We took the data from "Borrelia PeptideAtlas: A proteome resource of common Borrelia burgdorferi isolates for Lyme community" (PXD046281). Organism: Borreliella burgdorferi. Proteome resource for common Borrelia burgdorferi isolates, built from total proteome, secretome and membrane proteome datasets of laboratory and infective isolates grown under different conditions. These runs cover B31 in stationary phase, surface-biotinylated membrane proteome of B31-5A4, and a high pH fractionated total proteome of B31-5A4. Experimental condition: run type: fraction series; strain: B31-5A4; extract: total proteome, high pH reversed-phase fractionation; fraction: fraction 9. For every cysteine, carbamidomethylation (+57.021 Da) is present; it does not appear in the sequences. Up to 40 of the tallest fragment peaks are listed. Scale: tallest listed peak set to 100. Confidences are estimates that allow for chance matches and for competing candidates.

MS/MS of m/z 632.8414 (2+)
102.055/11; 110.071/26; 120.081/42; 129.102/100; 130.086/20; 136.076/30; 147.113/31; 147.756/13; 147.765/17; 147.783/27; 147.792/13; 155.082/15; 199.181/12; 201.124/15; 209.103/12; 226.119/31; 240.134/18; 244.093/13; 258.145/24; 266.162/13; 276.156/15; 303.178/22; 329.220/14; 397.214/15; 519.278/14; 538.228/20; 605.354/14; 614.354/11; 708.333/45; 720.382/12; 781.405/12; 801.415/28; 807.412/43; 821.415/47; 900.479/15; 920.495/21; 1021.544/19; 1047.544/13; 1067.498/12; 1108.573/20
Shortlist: no confident match
Measured neutral mass: 1263.668 Da